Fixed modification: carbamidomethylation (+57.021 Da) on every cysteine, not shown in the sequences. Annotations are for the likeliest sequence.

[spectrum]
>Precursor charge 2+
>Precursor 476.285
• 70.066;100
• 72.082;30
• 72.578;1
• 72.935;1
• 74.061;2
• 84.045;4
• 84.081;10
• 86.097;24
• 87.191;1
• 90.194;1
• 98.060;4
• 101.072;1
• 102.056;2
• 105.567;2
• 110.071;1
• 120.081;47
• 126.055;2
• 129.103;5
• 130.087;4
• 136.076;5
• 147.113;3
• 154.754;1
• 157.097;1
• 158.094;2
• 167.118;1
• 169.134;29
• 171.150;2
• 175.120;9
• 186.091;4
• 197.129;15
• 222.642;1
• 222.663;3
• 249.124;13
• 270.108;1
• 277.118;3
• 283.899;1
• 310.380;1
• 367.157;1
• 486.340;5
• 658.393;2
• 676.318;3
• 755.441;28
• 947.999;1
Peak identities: 70.066 is imm(P) | 72.082 is imm(V) | 86.097 is imm(L/I) | 158.094 is y1-NH3 | 169.134 is a2 | 175.120 is y1 | 197.129 is b2 | 270.108 is int PGD | 486.340 is y4 | 658.393 is y6 | 755.441 is y7
Rank 1: VPPGDVVIR
Probability correct: 0.95
Modifications: none
Molecular formula: C43H74N12O12
Calculated mass: 950.5549 Da
Bonds covered: 4 of 8
Source protein: Uncharacterized protein (SMACR_00635, A0A8S8ZY14)
Location: 324-332
Taxon: Sordaria macrospora
Neutral mass: 950.555 Da

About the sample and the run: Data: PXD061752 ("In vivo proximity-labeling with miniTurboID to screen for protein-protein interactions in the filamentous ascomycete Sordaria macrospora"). The biological material was derived from Sordaria macrospora. Experimental condition: material: mycelium, biotin affinity-enriched proteins; medium: Biomalt maize medium. Digestion protease: trypsin. Source instrument: Q Exactive HF. Fragments with a clear isotope pattern were recalculated as singly charged ions.